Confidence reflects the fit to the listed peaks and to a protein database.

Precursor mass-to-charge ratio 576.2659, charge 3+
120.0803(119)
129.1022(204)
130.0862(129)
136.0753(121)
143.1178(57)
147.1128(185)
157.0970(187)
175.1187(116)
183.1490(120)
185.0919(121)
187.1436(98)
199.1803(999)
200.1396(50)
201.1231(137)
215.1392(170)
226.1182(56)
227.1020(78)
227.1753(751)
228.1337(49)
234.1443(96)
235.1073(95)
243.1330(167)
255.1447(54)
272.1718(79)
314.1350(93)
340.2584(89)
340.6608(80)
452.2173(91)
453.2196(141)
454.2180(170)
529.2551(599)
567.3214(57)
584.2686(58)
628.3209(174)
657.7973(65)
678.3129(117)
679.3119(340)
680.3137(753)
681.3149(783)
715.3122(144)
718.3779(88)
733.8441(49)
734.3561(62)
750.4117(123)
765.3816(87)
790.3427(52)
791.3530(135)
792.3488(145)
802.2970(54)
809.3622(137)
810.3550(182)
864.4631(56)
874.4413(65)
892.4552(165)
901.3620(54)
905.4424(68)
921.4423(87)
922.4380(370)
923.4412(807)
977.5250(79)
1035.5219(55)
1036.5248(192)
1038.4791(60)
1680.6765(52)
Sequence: SPIDFEDSAHVPC(+57.02)PR
Conf.: near certain
PTMs: carbamidomethylation on C13; Chemical formula: C74H111N21O25S; Mass error: -1.3 ppm; Matched intensity: 18%; Backbone bonds with an ion: 10 of 14; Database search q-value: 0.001; Measured neutral mass: 1725.776 Da
Interpreted peaks: 120.0803 [immonium F] | 157.0970 [a2] | 175.1187 [y1] | 185.0919 [b2] | 255.1447 [y2-17] | 272.1718 [y2] | 453.2196 [y8-18^2+] | 529.2551 [y4] | 584.2686 [y10^2+] | 628.3209 [y5] | 657.7973 [y11^2+] | 715.3122 [y12^2+] | 765.3816 [y6] | 905.4424 [y8-18] | 1038.4791 [y9]

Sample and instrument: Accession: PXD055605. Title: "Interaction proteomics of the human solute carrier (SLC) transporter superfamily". Sample from Homo sapiens. Sample conditions: strain: HEK 293 Jump In T-REx; material: cells; genotype: overexpression of strep-HA-tagged SLC15A3; treatment: doxycycline induction; dose: 1 µg/mL doxycycline; time: 24 h induction; medium: high-glucose DMEM with 10% FBS; extract: StrepTactin affinity purification. Enzymatic digestion was performed using trypsin. Fragmentation: HCD; instrument: Q Exactive.